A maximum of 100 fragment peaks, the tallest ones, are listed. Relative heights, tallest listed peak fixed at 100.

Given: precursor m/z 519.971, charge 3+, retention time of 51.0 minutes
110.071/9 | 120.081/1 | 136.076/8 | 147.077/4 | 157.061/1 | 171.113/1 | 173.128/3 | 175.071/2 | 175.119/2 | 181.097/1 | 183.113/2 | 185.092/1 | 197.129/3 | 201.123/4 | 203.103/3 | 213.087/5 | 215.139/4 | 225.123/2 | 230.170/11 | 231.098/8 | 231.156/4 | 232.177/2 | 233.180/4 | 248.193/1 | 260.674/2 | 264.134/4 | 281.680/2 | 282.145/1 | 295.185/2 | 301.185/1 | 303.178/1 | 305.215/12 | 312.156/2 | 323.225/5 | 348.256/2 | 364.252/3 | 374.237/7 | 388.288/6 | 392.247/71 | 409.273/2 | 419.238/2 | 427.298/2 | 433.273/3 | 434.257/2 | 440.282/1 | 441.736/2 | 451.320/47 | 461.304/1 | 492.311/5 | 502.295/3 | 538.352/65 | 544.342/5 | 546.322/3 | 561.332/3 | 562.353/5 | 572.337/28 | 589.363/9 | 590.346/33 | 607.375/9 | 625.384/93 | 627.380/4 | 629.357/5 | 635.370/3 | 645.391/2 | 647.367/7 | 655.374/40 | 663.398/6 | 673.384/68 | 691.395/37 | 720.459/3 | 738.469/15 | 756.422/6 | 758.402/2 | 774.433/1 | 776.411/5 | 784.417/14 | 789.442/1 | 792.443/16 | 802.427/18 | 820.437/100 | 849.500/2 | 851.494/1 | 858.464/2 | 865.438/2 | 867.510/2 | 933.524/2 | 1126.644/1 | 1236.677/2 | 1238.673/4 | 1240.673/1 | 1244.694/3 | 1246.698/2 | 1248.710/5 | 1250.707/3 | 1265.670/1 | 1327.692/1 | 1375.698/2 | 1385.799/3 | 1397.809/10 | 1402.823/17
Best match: [TMTpro]-SPTTELSSK[TMTpro] (99%)
Elemental formula: C55[13C]14H118N12[15N]4O23
Bond coverage: 7 of 8
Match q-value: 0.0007
Observed mass: 1556.891 Da
Interpreted peaks:
147.077 → SS-CO internal
157.061 → SS-H2O internal
173.128 → LS-CO internal
175.071 → SS internal
183.113 → LS-H2O internal
185.092 → TT-H2O internal
201.123 → LS internal
203.103 → TT internal
213.087 → TE-H2O internal
231.098 → TE internal
260.674 → y2-H2O++
305.215 → tag ion
364.252 → a1
392.247 → b1
434.257 → y5++
451.320 → y1
461.304 → a2
538.352 → y2
562.353 → a3
572.337 → b3-H2O
590.346 → b3
607.375 → y3-H2O
625.384 → y3
663.398 → a4
673.384 → b4-H2O
691.395 → b4
720.459 → y4-H2O
738.469 → y4
792.443 → a5
802.427 → b5-H2O
820.437 → b5
849.500 → y5-H2O
867.510 → y5
933.524 → b6

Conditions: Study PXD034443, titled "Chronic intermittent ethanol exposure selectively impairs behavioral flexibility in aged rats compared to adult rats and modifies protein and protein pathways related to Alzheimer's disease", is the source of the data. Species: Rattus norvegicus. The proteins were cleaved with trypsin. The mass spectrometer was Q Exactive HF.